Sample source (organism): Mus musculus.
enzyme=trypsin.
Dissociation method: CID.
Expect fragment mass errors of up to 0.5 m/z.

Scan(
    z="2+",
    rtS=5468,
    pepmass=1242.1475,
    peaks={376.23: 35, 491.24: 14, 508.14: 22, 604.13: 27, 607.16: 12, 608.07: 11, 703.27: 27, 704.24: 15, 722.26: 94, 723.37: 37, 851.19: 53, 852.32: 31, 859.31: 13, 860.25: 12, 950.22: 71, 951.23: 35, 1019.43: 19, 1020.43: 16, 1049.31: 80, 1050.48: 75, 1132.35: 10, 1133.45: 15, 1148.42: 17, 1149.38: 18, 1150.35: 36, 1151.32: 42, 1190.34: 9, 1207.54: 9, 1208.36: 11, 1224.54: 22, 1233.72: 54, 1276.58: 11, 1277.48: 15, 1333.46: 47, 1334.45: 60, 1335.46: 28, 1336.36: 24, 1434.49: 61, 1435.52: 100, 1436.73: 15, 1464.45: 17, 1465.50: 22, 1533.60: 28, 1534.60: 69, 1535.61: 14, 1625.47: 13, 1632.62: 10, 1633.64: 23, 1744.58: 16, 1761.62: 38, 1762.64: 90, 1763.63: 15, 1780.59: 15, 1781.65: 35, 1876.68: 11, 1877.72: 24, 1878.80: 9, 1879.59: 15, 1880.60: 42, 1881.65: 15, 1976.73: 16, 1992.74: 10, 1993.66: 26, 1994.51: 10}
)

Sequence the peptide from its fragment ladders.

The neutral mass is 2482.280 Da for the 2+ precursor at m/z 1242.1475.

Here is the y series, read from the C-terminus and starting from water plus a proton (19.018):
y1 376.23: +357.21 = K(+229.16)
y2 491.24: +115.01 = D
y3 604.13: +112.89 = L/I
y4 703.27: +99.14 = V
y ion 859.31: +156.04 = possibly R, or G + V (order not shown)
y ion 1019.43: +160.12 = C(+57.02)
y ion 1148.42: +128.99 = E
y ion 1276.58: +128.16 = Q
y ion 1333.46: +56.88 = G
y ion 1434.49: +101.03 = T
y ion 1533.60: +99.11 = V
y ion 1632.62: +99.02 = V
y ion 1761.62: +129.00 = E
y ion 1876.68: +115.06 = D
The gap from the last y ion to the whole peptide (MH+) is 606.61, which corresponds to residues not identified by this step

Stepping through the b ions from the N-terminus, beginning from a proton (1.007):
b2 508.14: +507.13 = possibly D + Y, or F + M, or M + M(+15.99), after taking off the terminal +229.16 (order not shown)
b3 607.16: +99.02 = V
b4 722.26: +115.10 = D
b5 851.19: +128.93 = E
b6 950.22: +99.03 = V
b7 1049.31: +99.09 = V
b8 1150.35: +101.04 = T
b9 1207.54: +57.19 = G
b11 1464.45: +256.91 = possibly A + W, or C(+57.02) + P, or E + Q, or R + T (order not shown)
b ion 1780.59: +316.14 = possibly C(+57.02) + R (order not shown)
b ion 1879.59: +99.00 = V
b ion 1992.74: +113.15 = L/I
The gap from the last b ion to the whole peptide (MH+, less water) is 472.54, which corresponds to possibly D + K(+229.16) (order not shown)

Sequence with mass gaps: <gap 507.13>VDEVVTGQEC[+57.0215]<gap 156.04>VLDK[+229.1629]. Mass does not tell L from I, so L stands for either.

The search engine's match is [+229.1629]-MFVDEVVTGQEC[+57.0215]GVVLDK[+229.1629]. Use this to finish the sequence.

The gap of 507.13 is [+229.1629]-MF, calculated 507.272.
The gap of 156.04 is GV, calculated 156.090.
Peptide mass: 2482.285 Da (calculated).

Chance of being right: 99%
Assignments: 376.23 (y1), 491.24 (y2), 604.13 (y3), 703.27 (y4), 859.31 (y6), 1019.43 (y7), 1148.42 (y8), 1276.58 (y9), 1333.46 (y10), 1434.49 (y11), 1533.60 (y12), 1632.62 (y13), 1761.62 (y14), 1876.68 (y15), 508.14 (b2), 607.16 (b3), 722.26 (b4), 851.19 (b5), 950.22 (b6), 1049.31 (b7), 1150.35 (b8), 1207.54 (b9), 1464.45 (b11), 1780.59 (b14), 1879.59 (b15), 1992.74 (b16), 1132.35 (b8-H2O), 1762.64 (b14-H2O), 1233.72 (parent-NH3 2+), 723.37 (b4 13C), 852.32 (b5 13C), 951.23 (b6 13C)